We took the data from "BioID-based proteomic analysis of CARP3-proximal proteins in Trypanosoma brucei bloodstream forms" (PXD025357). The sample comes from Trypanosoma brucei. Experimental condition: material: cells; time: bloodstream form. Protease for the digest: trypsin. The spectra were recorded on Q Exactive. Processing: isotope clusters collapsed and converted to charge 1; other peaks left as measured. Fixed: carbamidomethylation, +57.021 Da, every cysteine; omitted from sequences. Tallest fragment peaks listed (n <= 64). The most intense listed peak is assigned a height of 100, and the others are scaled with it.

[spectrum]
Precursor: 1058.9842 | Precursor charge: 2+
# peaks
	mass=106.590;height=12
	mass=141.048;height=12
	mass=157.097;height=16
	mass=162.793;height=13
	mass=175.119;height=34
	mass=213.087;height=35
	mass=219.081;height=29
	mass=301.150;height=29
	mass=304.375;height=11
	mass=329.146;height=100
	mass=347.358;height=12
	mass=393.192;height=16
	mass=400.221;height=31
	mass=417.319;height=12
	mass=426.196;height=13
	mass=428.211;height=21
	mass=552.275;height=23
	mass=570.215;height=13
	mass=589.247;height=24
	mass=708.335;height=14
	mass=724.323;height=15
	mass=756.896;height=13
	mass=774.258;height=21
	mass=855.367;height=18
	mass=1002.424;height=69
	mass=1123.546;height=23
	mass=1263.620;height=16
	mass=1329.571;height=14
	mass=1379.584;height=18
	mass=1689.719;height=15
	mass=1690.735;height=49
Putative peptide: VGGDVPDVNYVFMGDYVDR (confidence 0.90)
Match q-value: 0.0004
Protein match: Serine/threonine-protein phosphatase (Tb11.01.8740, Q380Z0)
Position in protein: 65-83
Species: Trypanosoma brucei
Residues the ladder does not order: V1-G2, G3-D4, P6-V11, G14-D15, Y16-D18
Interpreted peaks: y1 175.119, y4 552.275, y6 724.323, y7 855.367, y8 1002.424, b2 157.097, b4 329.146, b5 428.211, a4 301.150, a5 400.221, PDVN internal 426.196